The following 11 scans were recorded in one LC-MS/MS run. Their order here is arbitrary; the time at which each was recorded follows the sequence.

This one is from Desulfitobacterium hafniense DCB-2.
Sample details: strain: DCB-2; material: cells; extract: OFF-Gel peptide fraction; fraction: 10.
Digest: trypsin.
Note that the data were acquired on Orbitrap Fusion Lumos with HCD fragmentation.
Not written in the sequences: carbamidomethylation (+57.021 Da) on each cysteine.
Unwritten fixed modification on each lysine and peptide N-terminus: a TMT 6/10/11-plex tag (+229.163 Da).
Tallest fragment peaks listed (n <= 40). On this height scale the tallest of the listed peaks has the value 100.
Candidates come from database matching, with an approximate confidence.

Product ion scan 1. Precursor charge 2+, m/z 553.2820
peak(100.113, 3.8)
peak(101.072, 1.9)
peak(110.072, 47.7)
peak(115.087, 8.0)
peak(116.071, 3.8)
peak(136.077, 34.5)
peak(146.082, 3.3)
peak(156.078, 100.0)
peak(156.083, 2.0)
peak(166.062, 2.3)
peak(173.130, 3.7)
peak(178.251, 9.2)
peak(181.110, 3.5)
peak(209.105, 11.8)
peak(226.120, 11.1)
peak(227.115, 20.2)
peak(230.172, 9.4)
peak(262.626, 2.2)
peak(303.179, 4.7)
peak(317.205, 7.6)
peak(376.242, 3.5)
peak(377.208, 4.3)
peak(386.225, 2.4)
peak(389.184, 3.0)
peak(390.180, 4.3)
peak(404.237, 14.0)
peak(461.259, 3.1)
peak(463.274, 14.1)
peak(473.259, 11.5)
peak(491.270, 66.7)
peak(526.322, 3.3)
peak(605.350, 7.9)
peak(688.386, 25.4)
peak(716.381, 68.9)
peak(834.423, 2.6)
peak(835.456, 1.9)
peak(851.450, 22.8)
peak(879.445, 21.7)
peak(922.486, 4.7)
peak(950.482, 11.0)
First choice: SSSPQYAH (confidence 99%)
Peak identities: immonium Q (101.072) | immonium H (110.072) | immonium Y (136.077) | y1+ (156.078) | y2-H2O+ (209.105) | internal-PQ (226.120) | y2+ (227.115) | tag ion (230.172) | b1+ (317.205) | a2+ (376.242) | b2-H2O+ (386.225) | internal-PQY (389.184) | y3+ (390.180) | b2+ (404.237) | a3+ (463.274) | b3-H2O+ (473.259) | b3+ (491.270) | a5+ (688.386) | b5+ (716.381) | a6+ (851.450) | b6+ (879.445) | a7+ (922.486) | b7+ (950.482)
Eluted at 41.9 min

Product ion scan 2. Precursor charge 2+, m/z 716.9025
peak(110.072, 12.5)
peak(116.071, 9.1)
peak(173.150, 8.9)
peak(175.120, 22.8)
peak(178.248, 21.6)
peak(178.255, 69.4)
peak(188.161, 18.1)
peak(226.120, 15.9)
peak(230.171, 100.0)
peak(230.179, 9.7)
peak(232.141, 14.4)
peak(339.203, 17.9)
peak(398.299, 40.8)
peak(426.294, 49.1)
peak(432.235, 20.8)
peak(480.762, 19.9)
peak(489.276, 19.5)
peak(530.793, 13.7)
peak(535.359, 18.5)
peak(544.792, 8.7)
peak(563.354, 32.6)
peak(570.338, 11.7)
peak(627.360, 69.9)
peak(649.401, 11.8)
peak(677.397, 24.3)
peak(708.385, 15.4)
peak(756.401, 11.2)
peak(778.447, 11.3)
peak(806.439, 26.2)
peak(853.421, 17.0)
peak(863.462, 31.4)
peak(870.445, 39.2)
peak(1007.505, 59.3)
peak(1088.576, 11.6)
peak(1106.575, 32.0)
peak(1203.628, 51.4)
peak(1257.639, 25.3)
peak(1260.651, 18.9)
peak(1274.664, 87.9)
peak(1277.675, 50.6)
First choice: PVHNEGPQIGR (confidence 99%)
Peak identities: immonium H (110.072) | y1+ (175.120) | internal-PQ (226.120) | tag ion (230.171) | y2+ (232.141) | internal-PQI (339.203) | a2+ (398.299) | b2+ (426.294) | b6++ (432.235) | b7++ (480.762) | a3+ (535.359) | b8++ (544.792) | b3+ (563.354) | y5+ (570.338) | y6+ (627.360) | a4+ (649.401) | b4+ (677.397) | p-NH3++ (708.385) | y7+ (756.401) | a5+ (778.447) | b5+ (806.439) | y8-NH3+ (853.421) | b6+ (863.462) | y8+ (870.445) | y9+ (1007.505) | b8+ (1088.576) | y10+ (1106.575)
Eluted at 52.5 min

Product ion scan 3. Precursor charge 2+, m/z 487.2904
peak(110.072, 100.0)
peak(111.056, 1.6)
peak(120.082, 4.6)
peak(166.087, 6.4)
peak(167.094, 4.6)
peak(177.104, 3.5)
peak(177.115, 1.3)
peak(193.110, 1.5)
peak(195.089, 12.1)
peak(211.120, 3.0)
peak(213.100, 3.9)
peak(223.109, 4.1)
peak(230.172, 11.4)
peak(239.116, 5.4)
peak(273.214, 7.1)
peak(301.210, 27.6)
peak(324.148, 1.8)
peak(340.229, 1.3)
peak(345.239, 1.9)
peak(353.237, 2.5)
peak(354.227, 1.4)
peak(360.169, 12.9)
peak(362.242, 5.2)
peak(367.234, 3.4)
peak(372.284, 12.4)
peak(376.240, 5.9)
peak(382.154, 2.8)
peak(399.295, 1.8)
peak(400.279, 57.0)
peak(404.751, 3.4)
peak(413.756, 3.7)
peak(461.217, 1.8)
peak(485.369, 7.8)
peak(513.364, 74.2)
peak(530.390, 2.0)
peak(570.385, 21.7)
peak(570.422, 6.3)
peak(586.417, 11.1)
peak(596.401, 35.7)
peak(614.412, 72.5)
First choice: AVLTHGF (confidence 98%)
Peak identities: immonium H (110.072) | immonium F (120.082) | y1+ (166.087) | internal-HG-CO (167.094) | internal-HG (195.089) | internal-TH-CO (211.120) | y2+ (223.109) | tag ion (230.172) | internal-TH (239.116) | a1+ (273.214) | b1+ (301.210) | y3+ (360.169) | b5-H2O++ (367.234) | a2+ (372.284) | b5++ (376.240) | b2+ (400.279) | b6++ (404.751) | y4+ (461.217) | a3+ (485.369) | b3+ (513.364) | a4+ (586.417) | b4-H2O+ (596.401) | b4+ (614.412)
Eluted at 79.1 min

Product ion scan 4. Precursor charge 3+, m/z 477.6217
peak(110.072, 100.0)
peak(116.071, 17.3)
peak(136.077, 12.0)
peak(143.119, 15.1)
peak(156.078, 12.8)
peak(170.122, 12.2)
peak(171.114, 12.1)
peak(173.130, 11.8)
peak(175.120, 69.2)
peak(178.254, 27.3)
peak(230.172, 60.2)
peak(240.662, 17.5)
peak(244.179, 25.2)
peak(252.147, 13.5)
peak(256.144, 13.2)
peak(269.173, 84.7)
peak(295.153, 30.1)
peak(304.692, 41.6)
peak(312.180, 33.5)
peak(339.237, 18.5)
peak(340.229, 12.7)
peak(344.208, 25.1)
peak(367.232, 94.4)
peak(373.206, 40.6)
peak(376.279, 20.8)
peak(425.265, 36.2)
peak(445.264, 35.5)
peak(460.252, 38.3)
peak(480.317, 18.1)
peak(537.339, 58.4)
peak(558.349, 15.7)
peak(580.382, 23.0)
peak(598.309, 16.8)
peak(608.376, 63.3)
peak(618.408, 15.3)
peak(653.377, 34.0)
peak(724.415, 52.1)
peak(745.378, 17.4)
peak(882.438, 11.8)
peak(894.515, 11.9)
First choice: HLGAVADIIHR (confidence 99%)
Peak identities: immonium H (110.072) | internal-LG-CO (143.119) | internal-LG (171.114) | y1+ (175.120) | tag ion (230.172) | b2++ (240.662) | b3++ (269.173) | y2-NH3+ (295.153) | b4++ (304.692) | y2+ (312.180) | a1+ (339.237) | b1+ (367.232) | y3+ (425.265) | b2+ (480.317) | b3+ (537.339) | a4+ (580.382) | b4+ (608.376) | y5+ (653.377) | y6+ (724.415) | y8+ (894.515)
Eluted at 73.1 min

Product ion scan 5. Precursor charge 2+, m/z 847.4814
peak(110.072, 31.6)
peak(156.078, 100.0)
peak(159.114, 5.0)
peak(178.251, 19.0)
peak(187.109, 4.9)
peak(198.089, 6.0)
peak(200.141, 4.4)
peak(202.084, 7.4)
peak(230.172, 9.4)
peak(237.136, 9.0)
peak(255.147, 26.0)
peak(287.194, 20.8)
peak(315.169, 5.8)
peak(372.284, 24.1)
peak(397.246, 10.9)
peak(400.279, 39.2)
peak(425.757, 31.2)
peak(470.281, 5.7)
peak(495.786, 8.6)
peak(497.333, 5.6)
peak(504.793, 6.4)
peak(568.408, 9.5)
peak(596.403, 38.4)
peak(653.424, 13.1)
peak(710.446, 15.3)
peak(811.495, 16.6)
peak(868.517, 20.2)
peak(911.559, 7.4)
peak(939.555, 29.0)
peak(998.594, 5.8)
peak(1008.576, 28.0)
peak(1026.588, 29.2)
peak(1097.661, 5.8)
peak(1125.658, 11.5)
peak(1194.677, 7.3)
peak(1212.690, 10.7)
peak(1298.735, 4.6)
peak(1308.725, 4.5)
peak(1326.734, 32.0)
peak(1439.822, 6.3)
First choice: GLPVGGTGASVSNIVH (confidence 99%)
Peak identities: immonium H (110.072) | y1+ (156.078) | internal-SV-CO (159.114) | internal-SV (187.109) | internal-SN (202.084) | tag ion (230.172) | y2-H2O+ (237.136) | y2+ (255.147) | b1+ (287.194) | internal-SNI (315.169) | a2+ (372.284) | b2+ (400.279) | b3+ (497.333) | a4+ (568.408) | b4+ (596.403) | b5+ (653.424) | b6+ (710.446) | b7+ (811.495) | b8+ (868.517) | a9+ (911.559) | b9+ (939.555) | a10+ (998.594) | b10-H2O+ (1008.576) | b10+ (1026.588) | a11+ (1097.661) | b11+ (1125.658) | b12-H2O+ (1194.677) | b12+ (1212.690) | a13+ (1298.735) | b13-H2O+ (1308.725) | b13+ (1326.734) | b14+ (1439.822)
Eluted at 87.2 min

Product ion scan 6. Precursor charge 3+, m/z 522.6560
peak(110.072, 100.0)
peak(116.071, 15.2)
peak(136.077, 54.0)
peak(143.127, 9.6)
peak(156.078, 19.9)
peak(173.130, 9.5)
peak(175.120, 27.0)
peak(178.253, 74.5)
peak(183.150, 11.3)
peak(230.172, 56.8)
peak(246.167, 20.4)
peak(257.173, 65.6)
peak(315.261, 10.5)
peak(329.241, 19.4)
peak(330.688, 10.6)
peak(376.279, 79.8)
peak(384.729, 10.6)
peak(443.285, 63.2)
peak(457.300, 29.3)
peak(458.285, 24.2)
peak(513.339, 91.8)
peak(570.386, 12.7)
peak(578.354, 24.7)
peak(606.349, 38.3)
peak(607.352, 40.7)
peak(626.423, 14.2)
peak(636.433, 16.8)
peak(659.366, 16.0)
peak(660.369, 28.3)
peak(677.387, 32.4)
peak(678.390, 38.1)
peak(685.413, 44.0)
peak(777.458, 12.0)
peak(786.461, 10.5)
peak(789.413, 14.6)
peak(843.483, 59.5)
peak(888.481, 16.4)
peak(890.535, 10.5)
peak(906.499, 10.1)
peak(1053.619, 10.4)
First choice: LNIN[+0.9840]TGPIHK (confidence 98%)
Peak identities: immonium H (110.072) | tag ion (230.172) | y2++ (257.173) | a1+ (315.261) | y1+ (376.279) | b2+ (457.300) | y2+ (513.339) | b3+ (570.386) | y3+ (626.423) | b4+ (685.413) | b5+ (786.461) | b6+ (843.483) | b8+ (1053.619)
Eluted at 81.3 min

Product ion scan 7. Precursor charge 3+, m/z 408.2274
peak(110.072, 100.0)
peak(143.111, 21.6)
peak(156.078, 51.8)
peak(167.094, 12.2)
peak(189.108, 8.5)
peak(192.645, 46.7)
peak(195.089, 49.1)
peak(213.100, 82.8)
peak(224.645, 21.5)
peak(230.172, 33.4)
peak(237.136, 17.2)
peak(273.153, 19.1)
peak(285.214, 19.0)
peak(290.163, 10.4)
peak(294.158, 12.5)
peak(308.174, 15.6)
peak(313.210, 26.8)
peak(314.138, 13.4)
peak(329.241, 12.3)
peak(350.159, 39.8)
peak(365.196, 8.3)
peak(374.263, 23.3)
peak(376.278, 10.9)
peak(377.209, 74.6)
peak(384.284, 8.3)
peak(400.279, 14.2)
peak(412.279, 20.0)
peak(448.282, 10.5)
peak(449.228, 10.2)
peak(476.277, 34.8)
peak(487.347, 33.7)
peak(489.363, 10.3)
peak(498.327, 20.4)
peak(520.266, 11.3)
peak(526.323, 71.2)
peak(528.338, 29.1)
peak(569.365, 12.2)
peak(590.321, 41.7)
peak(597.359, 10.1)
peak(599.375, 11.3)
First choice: M[+15.9949]VNIAVHGH (confidence 99%)
Peak identities: immonium H (110.072) | y1+ (156.078) | y2-H2O+ (195.089) | y2+ (213.100) | tag ion (230.172) | internal-VH (237.136) | internal-VHG (294.158) | internal-AVH (308.174) | y3+ (350.159) | internal-AVHG (365.196) | b1+ (377.209) | b2-CH4SO+ (412.279) | a2+ (448.282) | y4+ (449.228) | b2+ (476.277) | y5+ (520.266) | b3-CH4SO+ (526.323) | b3+ (590.321)
Eluted at 57.7 min

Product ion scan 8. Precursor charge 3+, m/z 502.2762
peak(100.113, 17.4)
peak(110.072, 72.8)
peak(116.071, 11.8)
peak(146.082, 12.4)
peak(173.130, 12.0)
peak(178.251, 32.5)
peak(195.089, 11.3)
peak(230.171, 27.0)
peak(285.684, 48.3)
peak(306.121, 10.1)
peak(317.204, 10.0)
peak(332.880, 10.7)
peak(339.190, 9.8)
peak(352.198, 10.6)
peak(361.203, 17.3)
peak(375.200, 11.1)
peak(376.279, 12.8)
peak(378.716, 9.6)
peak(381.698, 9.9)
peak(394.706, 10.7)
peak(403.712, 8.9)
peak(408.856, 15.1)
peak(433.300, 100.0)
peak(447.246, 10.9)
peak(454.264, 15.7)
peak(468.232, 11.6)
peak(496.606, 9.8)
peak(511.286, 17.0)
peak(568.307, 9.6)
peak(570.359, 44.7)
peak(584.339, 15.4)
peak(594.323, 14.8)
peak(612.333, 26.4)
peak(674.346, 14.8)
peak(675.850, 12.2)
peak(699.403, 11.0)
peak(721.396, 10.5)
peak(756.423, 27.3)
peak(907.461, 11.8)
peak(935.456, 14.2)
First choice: SHGTHGEHGK (confidence 99%)
Peak identities: immonium H (110.072) | internal-HG (195.089) | tag ion (230.171) | y3++ (285.684) | b1+ (317.204) | b5++ (375.200) | y1+ (376.279) | y5++ (378.716) | b6-H2O++ (394.706) | b6++ (403.712) | y2+ (433.300) | y6++ (447.246) | b2+ (454.264) | b7++ (468.232) | b3+ (511.286) | y3+ (570.359) | a4+ (584.339) | b4-H2O+ (594.323) | b4+ (612.333) | y4+ (699.403) | y5+ (756.423) | a7+ (907.461) | b7+ (935.456)
Eluted at 29.0 min

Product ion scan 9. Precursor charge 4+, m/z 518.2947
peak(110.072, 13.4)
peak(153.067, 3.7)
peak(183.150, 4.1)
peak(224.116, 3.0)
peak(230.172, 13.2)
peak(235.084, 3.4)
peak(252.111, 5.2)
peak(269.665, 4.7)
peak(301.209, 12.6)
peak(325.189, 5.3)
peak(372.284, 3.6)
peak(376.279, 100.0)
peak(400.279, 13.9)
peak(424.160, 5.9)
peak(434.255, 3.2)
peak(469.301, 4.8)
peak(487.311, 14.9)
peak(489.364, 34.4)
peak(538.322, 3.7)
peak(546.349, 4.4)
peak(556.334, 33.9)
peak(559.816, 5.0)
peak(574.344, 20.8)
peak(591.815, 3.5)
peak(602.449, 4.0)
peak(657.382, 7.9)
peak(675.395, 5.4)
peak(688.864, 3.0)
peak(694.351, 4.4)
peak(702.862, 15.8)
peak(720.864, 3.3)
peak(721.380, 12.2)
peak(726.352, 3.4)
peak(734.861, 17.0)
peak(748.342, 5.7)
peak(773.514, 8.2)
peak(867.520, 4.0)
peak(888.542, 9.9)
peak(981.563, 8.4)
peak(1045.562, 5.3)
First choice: AVSSM[+15.9949]PLNHN[+0.9840]GNLIK (confidence 95%)
Peak identities: immonium H (110.072) | internal-NH-CO (224.116) | tag ion (230.172) | internal-NH (252.111) | b1+ (301.209) | internal-PLN (325.189) | a2+ (372.284) | y1+ (376.279) | b2+ (400.279) | internal-NHN[+0.9840]G (424.160) | b3-H2O+ (469.301) | b3+ (487.311) | y2+ (489.364) | a4+ (546.349) | b4-H2O+ (556.334) | b4+ (574.344) | b9++ (591.815) | y3+ (602.449) | b5-CH4SO+ (657.382) | y10++ (675.395) | b5+ (721.380) | b12-NH3++ (726.352) | b12++ (734.861) | y5+ (773.514) | b7-CH4SO+ (867.520) | y6+ (888.542) | b8-CH4SO+ (981.563) | b8+ (1045.562)
Eluted at 75.6 min

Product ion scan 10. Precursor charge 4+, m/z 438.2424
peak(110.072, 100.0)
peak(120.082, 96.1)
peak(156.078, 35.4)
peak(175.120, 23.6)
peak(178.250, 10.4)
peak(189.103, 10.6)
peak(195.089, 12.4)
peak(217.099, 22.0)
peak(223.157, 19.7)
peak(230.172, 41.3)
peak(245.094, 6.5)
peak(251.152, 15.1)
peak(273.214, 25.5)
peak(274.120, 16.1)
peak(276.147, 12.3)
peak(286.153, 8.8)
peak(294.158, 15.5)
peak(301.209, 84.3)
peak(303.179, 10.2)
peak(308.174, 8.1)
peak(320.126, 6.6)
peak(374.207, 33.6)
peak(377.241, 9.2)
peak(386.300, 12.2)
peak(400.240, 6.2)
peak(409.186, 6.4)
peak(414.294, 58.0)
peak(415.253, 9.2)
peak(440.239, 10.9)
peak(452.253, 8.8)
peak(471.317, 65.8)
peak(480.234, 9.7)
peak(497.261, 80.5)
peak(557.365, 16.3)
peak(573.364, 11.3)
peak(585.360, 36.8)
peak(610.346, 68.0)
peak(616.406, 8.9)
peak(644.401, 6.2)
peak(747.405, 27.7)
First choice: ALGNFDGVHLGHQR (confidence 99%)
Peak identities: immonium H (110.072) | immonium F (120.082) | y1+ (175.120) | internal-GH (195.089) | internal-HL-CO (223.157) | tag ion (230.172) | internal-HL (251.152) | a1+ (273.214) | y2-NH3+ (286.153) | internal-GVH (294.158) | b1+ (301.209) | y2+ (303.179) | internal-HLG (308.174) | internal-FDG (320.126) | y6++ (374.207) | a2+ (386.300) | internal-DGVH (409.186) | b2+ (414.294) | y3+ (440.239) | y8++ (452.253) | b3+ (471.317) | y4-NH3+ (480.234) | y4+ (497.261) | a4+ (557.365) | b4+ (585.360) | y5+ (610.346) | y6+ (747.405)
Eluted at 72.8 min

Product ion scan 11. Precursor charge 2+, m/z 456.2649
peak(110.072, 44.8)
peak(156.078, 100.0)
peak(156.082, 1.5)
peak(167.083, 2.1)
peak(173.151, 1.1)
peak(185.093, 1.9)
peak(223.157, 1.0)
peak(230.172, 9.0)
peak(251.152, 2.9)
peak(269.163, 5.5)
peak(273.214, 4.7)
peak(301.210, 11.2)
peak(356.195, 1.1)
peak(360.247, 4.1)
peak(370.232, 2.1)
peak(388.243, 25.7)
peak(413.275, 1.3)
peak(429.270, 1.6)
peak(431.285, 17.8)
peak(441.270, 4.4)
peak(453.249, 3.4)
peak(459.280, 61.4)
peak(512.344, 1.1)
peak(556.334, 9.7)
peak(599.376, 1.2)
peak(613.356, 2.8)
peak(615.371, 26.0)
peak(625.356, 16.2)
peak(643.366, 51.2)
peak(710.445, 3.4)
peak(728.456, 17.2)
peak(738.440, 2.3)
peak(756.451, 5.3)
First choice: ASAPSLH (confidence 99%)
Peak identities: immonium H (110.072) | y1+ (156.078) | internal-PS-H2O (167.083) | internal-PS (185.093) | tag ion (230.172) | y2-H2O+ (251.152) | y2+ (269.163) | a1+ (273.214) | b1+ (301.210) | y3+ (356.195) | a2+ (360.247) | b2-H2O+ (370.232) | b2+ (388.243) | a3+ (431.285) | b3-H2O+ (441.270) | y4+ (453.249) | b3+ (459.280) | b4+ (556.334) | a5+ (615.371) | b5-H2O+ (625.356) | b5+ (643.366) | a6+ (728.456) | b6-H2O+ (738.440) | b6+ (756.451)
Eluted at 54.6 min